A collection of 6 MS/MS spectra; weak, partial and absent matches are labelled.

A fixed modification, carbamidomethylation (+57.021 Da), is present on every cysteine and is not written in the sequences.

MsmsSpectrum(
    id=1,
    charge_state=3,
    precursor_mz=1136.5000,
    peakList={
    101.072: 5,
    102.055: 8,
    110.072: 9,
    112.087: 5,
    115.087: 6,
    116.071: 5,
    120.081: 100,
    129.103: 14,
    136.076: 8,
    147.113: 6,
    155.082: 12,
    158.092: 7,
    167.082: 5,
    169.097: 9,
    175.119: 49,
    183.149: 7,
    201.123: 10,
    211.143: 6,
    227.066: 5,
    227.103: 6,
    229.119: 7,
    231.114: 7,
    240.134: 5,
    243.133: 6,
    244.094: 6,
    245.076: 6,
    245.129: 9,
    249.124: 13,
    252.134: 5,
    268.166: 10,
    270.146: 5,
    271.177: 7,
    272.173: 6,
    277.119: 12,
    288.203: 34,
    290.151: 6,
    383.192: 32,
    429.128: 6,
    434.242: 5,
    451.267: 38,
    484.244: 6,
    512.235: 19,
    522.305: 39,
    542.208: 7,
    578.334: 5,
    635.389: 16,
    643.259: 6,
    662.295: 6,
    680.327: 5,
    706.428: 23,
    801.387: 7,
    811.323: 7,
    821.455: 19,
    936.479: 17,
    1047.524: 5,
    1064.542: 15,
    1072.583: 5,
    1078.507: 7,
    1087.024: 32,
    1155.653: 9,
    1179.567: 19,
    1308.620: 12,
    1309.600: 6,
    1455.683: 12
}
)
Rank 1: AAFPGLDEPATLS(+79.97)DEDLEFEDQDDALAYLR isolated at M+1 [tentative]; AAFPGLDEPAT(+79.97)LSDEDLEFEDQDDALAYLR isolated at M+1 [tentative]
The doubt is over which residue is modified.
Neutral mass: 3406.478 Da (M+1 peak)
Identified fragments (best match):
175.119 → y1
288.203 → y2
451.267 → y3
522.305 → y4
635.389 → y5
706.428 → y6
821.455 → y7
936.479 → y8
1064.542 → y9
1179.567 → y10
1308.620 → y11
1455.683 → y12
290.151 → b3
801.387 → b8
158.092 → y1-NH3
271.177 → y2-NH3
434.242 → y3-NH3
1047.524 → y9-NH3
115.087 → a2
155.082 → internal PG
169.097 → internal PA
201.123 → internal LD-CO
227.066 → internal DE-H2O
227.103 → internal EP
229.119 → internal LD
243.133 → internal LE
244.094 → internal DQ
245.076 → internal DE
245.129 → internal FP
249.124 → internal EF-CO
252.134 → internal PAT-H2O
268.166 → internal PGL
270.146 → internal PAT
277.119 → internal EF
383.192 → internal PGLD
512.235 → internal PGLDE
101.072 → Q immonium
102.055 → E immonium
112.087 → R-NH3 immonium
120.081 → F immonium
136.076 → Y immonium

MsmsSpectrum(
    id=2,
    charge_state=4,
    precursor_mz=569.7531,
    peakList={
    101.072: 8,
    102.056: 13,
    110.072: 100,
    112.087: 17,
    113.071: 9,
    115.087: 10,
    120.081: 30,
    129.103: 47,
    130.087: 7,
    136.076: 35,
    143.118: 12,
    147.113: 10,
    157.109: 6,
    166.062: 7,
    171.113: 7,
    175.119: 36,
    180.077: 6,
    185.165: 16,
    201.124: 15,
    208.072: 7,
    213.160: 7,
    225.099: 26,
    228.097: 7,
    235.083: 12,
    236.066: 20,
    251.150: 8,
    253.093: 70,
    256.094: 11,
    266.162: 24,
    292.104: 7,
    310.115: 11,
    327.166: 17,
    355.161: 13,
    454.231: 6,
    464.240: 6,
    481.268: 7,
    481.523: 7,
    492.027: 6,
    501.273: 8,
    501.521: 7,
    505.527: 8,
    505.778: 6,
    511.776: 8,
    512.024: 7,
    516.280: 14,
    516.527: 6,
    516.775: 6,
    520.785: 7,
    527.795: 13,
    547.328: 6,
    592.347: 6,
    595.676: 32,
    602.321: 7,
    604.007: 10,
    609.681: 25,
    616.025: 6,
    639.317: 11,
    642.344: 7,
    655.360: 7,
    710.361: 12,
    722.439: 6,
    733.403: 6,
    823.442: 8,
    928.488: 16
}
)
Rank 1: S(+79.97)YSDFYDIATAHLAGSHGGPK isolated at M+2 [speculative]; SYSDFY(+79.97)DIATAHLAGSHGGPK isolated at M+2 [speculative]; SY(+79.97)SDFYDIATAHLAGSHGGPK isolated at M+2 [speculative]; SYS(+79.97)DFYDIATAHLAGSHGGPK isolated at M+2 [speculative]
The doubt is over which residue is modified.
Neutral mass: 2274.983 Da (M+2 peak)
Identified fragments (best match):
147.113 → y1
639.317 → y7
710.361 → y8
823.442 → y9
516.280 → y11^2
602.321 → y13^2
129.103 → y1-H2O
130.087 → y1-NH3
110.072 → H immonium
120.081 → F immonium
136.076 → Y immonium

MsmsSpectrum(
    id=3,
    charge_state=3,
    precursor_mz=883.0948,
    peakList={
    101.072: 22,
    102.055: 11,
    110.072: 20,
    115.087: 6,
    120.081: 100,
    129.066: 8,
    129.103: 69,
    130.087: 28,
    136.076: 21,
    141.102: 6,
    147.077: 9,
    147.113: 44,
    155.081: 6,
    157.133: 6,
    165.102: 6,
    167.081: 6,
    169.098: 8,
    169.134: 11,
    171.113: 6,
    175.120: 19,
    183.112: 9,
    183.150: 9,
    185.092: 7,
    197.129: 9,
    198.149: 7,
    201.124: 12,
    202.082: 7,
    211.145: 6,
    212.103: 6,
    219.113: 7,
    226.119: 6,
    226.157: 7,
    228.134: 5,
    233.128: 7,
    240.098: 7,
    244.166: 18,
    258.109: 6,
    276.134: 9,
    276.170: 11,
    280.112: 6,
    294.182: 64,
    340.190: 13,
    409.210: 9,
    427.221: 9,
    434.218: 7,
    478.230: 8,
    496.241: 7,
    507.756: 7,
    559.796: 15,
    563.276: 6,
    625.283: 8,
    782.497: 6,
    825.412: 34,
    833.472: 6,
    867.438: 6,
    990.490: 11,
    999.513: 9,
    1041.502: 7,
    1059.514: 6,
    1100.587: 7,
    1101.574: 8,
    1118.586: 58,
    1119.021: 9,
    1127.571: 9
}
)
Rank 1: SST(+79.97)PSRIESNFQIPVLRDEDFK isolated at M+2 [speculative]; S(+79.97)STPSRIESNFQIPVLRDEDFK isolated at M+2 [speculative]; SS(+79.97)TPSRIESNFQIPVLRDEDFK isolated at M+2 [speculative]; SSTPS(+79.97)RIESNFQIPVLRDEDFK isolated at M+2 [speculative]
The doubt is over which residue is modified.
Neutral mass: 2646.263 Da (M+2 peak)
Identified fragments (best match):
147.113 → y1
294.182 → y2
409.210 → y3
1118.586 → y9
559.796 → y9^2
129.103 → y1-H2O
130.087 → y1-NH3
276.170 → y2-H2O
258.109 → b3-H3PO4
1041.502 → b10-H3PO4
147.077 → a2
167.081 → internal PS-H2O
169.134 → internal PV-CO
183.150 → internal IP-CO
185.092 → internal PS
197.129 → internal PV
202.082 → internal SN
211.145 → internal IP
276.134 → internal FQ
101.072 → Q immonium
102.055 → E immonium
120.081 → F immonium

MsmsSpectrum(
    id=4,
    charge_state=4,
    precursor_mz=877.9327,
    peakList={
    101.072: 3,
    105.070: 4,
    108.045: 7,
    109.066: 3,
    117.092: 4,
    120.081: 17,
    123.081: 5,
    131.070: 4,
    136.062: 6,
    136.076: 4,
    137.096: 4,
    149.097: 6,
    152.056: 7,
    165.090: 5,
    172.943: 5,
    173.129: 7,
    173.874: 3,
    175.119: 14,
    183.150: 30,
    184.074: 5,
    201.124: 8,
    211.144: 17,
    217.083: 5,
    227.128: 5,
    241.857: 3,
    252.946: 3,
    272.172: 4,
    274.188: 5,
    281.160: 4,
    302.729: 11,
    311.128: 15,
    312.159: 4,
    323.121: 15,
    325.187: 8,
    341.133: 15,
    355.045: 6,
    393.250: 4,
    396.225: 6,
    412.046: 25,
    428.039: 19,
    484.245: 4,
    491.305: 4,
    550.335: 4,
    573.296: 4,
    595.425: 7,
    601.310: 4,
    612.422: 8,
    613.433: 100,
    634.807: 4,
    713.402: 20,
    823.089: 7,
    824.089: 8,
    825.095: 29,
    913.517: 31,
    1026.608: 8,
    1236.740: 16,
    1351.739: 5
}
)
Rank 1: DTLTAASSEGLS(+79.97)LGDDPLNAFDPLISIYYLVR isolated at M+2 [speculative]; DTLTAASS(+79.97)EGLSLGDDPLNAFDPLISIYYLVR isolated at M+2 [speculative]; DTLTAAS(+79.97)SEGLSLGDDPLNAFDPLISIYYLVR isolated at M+2 [speculative]; DTLT(+79.97)AASSEGLSLGDDPLNAFDPLISIYYLVR isolated at M+2 [speculative]
The doubt is over which residue is modified.
Neutral mass: 3507.702 Da (M+2 peak)
Identified fragments (best match):
175.119 → y1
274.188 → y2
550.335 → y4
713.402 → y5
913.517 → y7
1026.608 → y8
1236.740 → y10
217.083 → b2
573.296 → b6
312.159 → b3-H2O
484.245 → b5-H2O
325.187 → internal PLN
396.225 → internal PLNA
120.081 → F immonium
136.076 → Y immonium

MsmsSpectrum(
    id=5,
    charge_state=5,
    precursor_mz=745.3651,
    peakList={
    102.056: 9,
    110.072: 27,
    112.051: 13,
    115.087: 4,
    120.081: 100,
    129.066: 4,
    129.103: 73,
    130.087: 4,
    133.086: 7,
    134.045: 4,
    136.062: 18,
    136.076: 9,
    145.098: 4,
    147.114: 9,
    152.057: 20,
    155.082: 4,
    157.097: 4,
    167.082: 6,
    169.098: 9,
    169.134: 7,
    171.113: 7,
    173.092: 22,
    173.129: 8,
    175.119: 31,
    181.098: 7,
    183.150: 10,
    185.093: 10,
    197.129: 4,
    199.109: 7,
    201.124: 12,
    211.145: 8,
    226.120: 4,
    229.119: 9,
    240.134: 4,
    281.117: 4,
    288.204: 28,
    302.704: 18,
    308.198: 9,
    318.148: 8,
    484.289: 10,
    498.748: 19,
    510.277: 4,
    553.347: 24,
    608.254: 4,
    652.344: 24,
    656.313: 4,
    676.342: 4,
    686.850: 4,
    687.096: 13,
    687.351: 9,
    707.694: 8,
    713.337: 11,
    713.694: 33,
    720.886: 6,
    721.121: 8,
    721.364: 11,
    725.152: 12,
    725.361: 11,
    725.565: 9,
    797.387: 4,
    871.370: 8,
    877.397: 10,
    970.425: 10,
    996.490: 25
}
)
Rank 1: TGSNHSSEAVKPSGGSNS(+79.97)LKDALLPPLPSVGGHGTER isolated at M+2 [speculative]; TGSNHSSEAVKPSGGS(+79.97)NSLKDALLPPLPSVGGHGTER isolated at M+2 [speculative]; TGSNHSSEAVKPS(+79.97)GGSNSLKDALLPPLPSVGGHGTER isolated at M+2 [speculative]
The doubt is over which residue is modified.
Neutral mass: 3721.789 Da (M+2 peak)
Identified fragments (best match):
175.119 → y1
656.313 → y6
713.337 → y7
996.490 → y10
498.748 → y10^2
652.344 → y13^2
970.425 → b10
308.198 → internal LPP
102.056 → E immonium
110.072 → H immonium

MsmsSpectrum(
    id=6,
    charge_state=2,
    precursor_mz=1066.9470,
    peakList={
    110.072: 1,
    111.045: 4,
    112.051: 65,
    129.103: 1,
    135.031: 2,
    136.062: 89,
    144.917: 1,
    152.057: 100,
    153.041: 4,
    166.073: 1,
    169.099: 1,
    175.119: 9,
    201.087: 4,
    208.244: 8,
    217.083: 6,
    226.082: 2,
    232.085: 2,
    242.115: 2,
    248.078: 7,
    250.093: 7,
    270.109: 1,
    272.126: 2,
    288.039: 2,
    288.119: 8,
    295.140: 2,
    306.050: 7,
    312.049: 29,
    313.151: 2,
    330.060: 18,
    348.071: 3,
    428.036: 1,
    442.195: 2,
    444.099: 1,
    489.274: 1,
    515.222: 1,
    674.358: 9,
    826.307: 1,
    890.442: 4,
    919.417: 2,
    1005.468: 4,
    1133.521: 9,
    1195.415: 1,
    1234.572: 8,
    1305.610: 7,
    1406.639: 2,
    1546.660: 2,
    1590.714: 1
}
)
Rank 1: SEAEAS(+79.97)ATATGADTDNANTVR isolated at M+1 [good]; SEAEASAT(+79.97)ATGADTDNANTVR isolated at M+1 [speculative]
The doubt is over which residue is modified.
Bond coverage: 11 of 20 | Neutral mass: 2131.879 Da (M+1 peak) | Order taken from the database: S1-E2, E4-A7, G11-A12, T14-D15, N16-A17, N18-V20
Identified fragments (best match):
175.119 → y1
489.274 → y4
674.358 → y6
890.442 → y8
1005.468 → y9
1133.521 → y11
1234.572 → y12
1305.610 → y13
1406.639 → y14
217.083 → b2
288.119 → b3
270.109 → b3-H2O

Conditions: Origin (species): Neurospora crassa. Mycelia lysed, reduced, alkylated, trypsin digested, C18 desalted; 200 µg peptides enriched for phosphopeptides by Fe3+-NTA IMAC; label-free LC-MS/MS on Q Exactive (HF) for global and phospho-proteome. For digestion, trypsin was used.